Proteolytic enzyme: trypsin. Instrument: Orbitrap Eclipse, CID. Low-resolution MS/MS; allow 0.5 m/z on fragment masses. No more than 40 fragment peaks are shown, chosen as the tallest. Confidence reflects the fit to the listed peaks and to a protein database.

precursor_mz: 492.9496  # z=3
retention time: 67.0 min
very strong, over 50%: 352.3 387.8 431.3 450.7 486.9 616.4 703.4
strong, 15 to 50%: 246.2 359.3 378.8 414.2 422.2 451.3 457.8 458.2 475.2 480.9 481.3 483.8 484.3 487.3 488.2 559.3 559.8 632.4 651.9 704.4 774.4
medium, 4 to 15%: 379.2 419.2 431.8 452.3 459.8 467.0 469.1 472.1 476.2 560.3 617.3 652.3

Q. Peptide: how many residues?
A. 12 amino acid residues.

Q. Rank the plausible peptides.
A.
1. [+304.2071]-VLDAASGAELAR (99%)

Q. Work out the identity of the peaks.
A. y8 2+ 387.8, y6 or b10 2+ 616.4, b7-H2O 2+ 450.7, y7 703.4, y7 2+ 352.3, b6 2+ 431.3, y10 2+ 480.9, y5 559.3, y8 or b5 774.4, y4 488.2, b3 632.4, b9 2+ 559.8, precursor-H2O 3+ 487.3, b11 2+ 651.9, y3 359.3, y7 iso1 704.4, b6-H2O 2+ 422.2, y2 246.2, b7 2+ 459.8